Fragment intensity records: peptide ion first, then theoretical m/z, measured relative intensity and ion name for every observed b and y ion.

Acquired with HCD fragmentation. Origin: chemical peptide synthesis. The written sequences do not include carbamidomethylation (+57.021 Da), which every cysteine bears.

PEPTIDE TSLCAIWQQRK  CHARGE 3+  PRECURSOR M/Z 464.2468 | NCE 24
[147.113,1] "y1"
[189.087,18] "b2"
[280.169,1] "y4^2+"
[302.171,1] "b3"
[303.214,1] "y2"
[373.209,4] "y5^2+"
[429.751,4] "y6^2+"
[431.272,3] "y3"
[462.202,1] "b4"
[465.269,15] "y7^2+"
[533.239,1] "b5"
[545.285,68] "y8^2+"
[559.331,7] "y4"
[601.827,100] "y9^2+"
[645.343,59] "y10^2+"
[745.410,13] "y5"
[858.494,4] "y6"
[929.532,5] "y7"
[1089.562,1] "y8"

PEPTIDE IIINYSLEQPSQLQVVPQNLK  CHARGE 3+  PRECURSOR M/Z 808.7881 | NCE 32
[147.113,8] "y1"
[227.175,25] "b2"
[260.197,7] "y2"
[300.179,4] "y5^2+"
[340.259,5] "b3"
[374.240,7] "y3"
[454.302,5] "b4"
[599.351,100] "y5"
[617.366,7] "b5"
[675.891,6] "y12^2+"
[698.420,27] "y6"
[704.398,7] "b6"
[797.488,22] "y7"
[925.547,14] "y8"
[946.524,7] "b8"
[1038.631,10] "y9"
[1074.583,10] "b9"
[1350.774,5] "y12"

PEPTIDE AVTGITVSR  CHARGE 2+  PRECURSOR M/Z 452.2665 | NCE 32
[171.113,25] "b2"
[175.119,5] "y1"
[231.637,1] "y4^2+"
[262.151,4] "y2"
[272.160,8] "b3"
[288.179,2] "y5^2+"
[329.182,2] "b4"
[361.219,8] "y3"
[367.214,1] "y7^2+"
[442.266,1] "b5"
[462.267,51] "y4"
[575.351,15] "y5"
[632.373,43] "y6"
[733.420,100] "y7"
[832.489,1] "y8"

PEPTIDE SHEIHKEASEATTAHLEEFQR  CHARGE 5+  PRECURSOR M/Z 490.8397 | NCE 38
[175.119,35] "y1"
[225.098,87] "b2"
[302.646,5] "b5^2+"
[303.178,22] "y2"
[354.141,57] "b3"
[366.693,9] "b6^2+"
[383.516,4] "b10^3+"
[411.207,11] "y10^3+"
[431.214,11] "b7^2+"
[450.246,34] "y3"
[466.733,12] "b8^2+"
[467.225,36] "b4"
[479.741,74] "y7^2+"
[498.239,6] "b14^3+"
[510.249,14] "b9^2+"
[515.259,20] "y8^2+"
[565.783,29] "y9^2+"
[574.770,16] "b10^2+"
[579.289,48] "y4"
[604.284,18] "b5"
[616.302,23] "y16^3+"
[616.307,23] "y10^2+"
[651.826,7] "y11^2+"
[708.331,89] "y5"
[732.379,4] "b6"
[821.415,100] "y6"
[958.474,18] "y7"
[1029.511,13] "y8"

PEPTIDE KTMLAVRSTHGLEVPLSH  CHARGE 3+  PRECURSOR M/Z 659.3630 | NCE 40
[156.077,100] "y1"
[230.150,3] "b2"
[243.109,61] "y2"
[356.193,5] "y3"
[361.190,1] "b3"
[453.246,29] "y4"
[474.274,1] "b4"
[545.312,1] "b5"
[552.314,3] "y5"
[563.313,3] "b10^2+"
[591.824,8] "b11^2+"
[648.366,7] "b12^2+"
[681.357,1] "y6"
[712.888,10] "b13^2+"
[762.422,2] "b14^2+"
[851.462,1] "y8"
[988.561,1] "b9"
[1295.725,1] "b12"

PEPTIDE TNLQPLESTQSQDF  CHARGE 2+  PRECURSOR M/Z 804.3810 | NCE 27
[166.086,14] "y1"
[216.098,100] "b2"
[281.113,28] "y2"
[329.182,59] "b3"
[409.172,11] "y3"
[457.241,54] "b4"
[496.204,19] "y4"
[554.293,7] "b5"
[624.262,9] "y5"
[667.377,16] "b6"
[725.310,10] "y6"
[796.420,29] "b7"
[812.342,23] "y7"
[883.452,8] "b8"
[941.385,8] "y8"
[984.500,3] "b9"
[1112.558,5] "b10"
[1151.521,96] "y10"
[1199.590,3] "b11"
[1327.649,3] "b12"

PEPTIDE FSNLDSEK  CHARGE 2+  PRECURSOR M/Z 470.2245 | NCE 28
[147.113,15] "y1"
[235.108,38] "b2"
[276.155,3] "y2"
[349.151,7] "b3"
[353.174,2] "y6^2+"
[363.187,15] "y3"
[396.690,3] "y7^2+"
[478.214,24] "y4"
[577.262,4] "b5"
[591.298,27] "y5"
[705.341,95] "y6"
[792.373,100] "y7"

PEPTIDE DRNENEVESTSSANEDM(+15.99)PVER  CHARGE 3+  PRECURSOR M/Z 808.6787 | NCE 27
[175.119,23] "y1"
[304.162,28] "y2"
[315.136,3] "b5^2+"
[324.163,4] "y5^2+"
[379.657,17] "b6^2+"
[381.676,3] "y6^2+"
[403.230,3] "y3"
[429.191,22] "b7^2+"
[493.712,32] "b8^2+"
[500.283,100] "y4"
[503.219,13] "y8^2+"
[515.221,8] "b4"
[537.228,15] "b9^2+"
[538.737,9] "y9^2+"
[582.253,4] "y10^2+"
[587.752,8] "b10^2+"
[625.770,8] "y11^2+"
[629.264,10] "b5"
[647.318,29] "y5"
[719.809,3] "y13^2+"
[758.306,74] "b6"
[762.345,56] "y6"
[831.846,21] "b15^2+"
[857.375,72] "b7"
[891.388,35] "y7"
[986.417,70] "b8"
[1005.431,83] "y8"
[1073.449,26] "b9"
[1076.468,38] "y9"
[1163.500,34] "y10"
[1174.497,27] "b10"
[1250.532,27] "y11"
[1261.529,13] "b11"
[1348.561,14] "b12"
[1351.579,5] "y12"
[1419.598,15] "b13"
[1438.611,6] "y13"

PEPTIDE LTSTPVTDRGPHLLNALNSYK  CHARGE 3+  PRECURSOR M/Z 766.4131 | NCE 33
[147.113,26] "y1"
[215.139,40] "b2"
[310.176,9] "y2"
[397.208,16] "y3"
[511.251,20] "y4"
[624.335,10] "y5"
[631.828,2] "b12^2+"
[695.372,16] "y6"
[741.912,17] "y13^2+"
[809.415,18] "y7"
[815.415,3] "b8"
[849.950,17] "y15^2+"
[899.484,11] "y16^2+"
[922.499,18] "y8"
[948.010,100] "y17^2+"
[998.534,12] "y18^2+"
[1035.583,8] "y9"
[1042.050,47] "y19^2+"
[1092.574,13] "y20^2+"

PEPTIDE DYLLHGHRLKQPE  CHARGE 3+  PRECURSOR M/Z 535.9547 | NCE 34
[148.060,12] "y1"
[245.113,100] "y2"
[279.098,51] "b2"
[373.172,2] "y3"
[385.730,1] "y6^2+"
[392.182,16] "b3"
[454.259,2] "y7^2+"
[482.770,14] "y8^2+"
[496.757,2] "b8^2+"
[501.267,1] "y4"
[505.266,1] "b4"
[551.299,46] "y9^2+"
[553.299,1] "b9^2+"
[607.841,28] "y10^2+"
[617.346,6] "b10^2+"
[642.325,1] "b5"
[664.383,28] "y11^2+"
[681.375,6] "b11^2+"
[699.346,1] "b6"
[745.915,1] "y12^2+"
[770.452,1] "y6"
[907.511,3] "y7"
[964.532,8] "y8"
[1101.591,1] "y9"

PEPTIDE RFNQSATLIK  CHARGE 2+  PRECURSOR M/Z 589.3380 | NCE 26
[147.113,58] "y1"
[260.197,32] "y2"
[373.281,7] "y3"
[403.201,10] "b7^2+"
[459.743,12] "b8^2+"
[474.329,3] "y4"
[516.285,7] "b9^2+"
[546.278,2] "b4"
[633.310,2] "b5"
[704.347,10] "b6"
[805.395,32] "b7"
[918.479,100] "b8"
[1021.568,3] "y9"
[1031.563,82] "b9"

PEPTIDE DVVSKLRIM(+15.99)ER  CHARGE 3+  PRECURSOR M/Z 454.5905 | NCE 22
[175.119,2] "y1"
[215.103,35] "b2"
[314.171,5] "b3"
[360.695,1] "y5^2+"
[399.745,1] "b7^2+"
[401.203,1] "b4"
[417.237,7] "y6^2+"
[481.284,7] "y7^2+"
[524.800,56] "y8^2+"
[529.805,1] "b9^2+"
[564.281,1] "y4"
[574.334,100] "y9^2+"
[594.326,1] "b10^2+"
[623.869,1] "y10^2+"

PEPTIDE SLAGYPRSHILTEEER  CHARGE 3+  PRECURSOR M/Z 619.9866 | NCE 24
[175.119,4] "y1"
[201.123,39] "b2"
[272.160,8] "b3"
[304.162,7] "y2"
[329.182,3] "b4"
[433.204,1] "y3"
[445.235,1] "y7^2+"
[485.249,12] "b9^2+"
[492.245,3] "b5"
[541.791,15] "b10^2+"
[557.280,1] "y9^2+"
[562.247,3] "y4"
[589.298,1] "b6"
[598.333,10] "b11^2+"
[635.331,3] "y10^2+"
[648.857,2] "b12^2+"
[663.294,12] "y5"
[683.857,26] "y11^2+"
[765.389,8] "y12^2+"
[776.378,16] "y6"
[777.899,4] "b14^2+"
[793.900,37] "y13^2+"
[829.418,100] "y14^2+"
[889.463,2] "y7"
[969.490,3] "b9"

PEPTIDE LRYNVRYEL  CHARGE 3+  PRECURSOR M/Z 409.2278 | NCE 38
[132.102,58] "y1"
[270.192,33] "b2"
[274.153,3] "b4^2+"
[401.738,100] "b6^2+"
[433.256,10] "b3"
[483.269,8] "b7^2+"
[547.299,56] "b4"
[547.791,9] "b8^2+"
[580.309,15] "y4"
[646.367,23] "b5"
[679.377,3] "y5"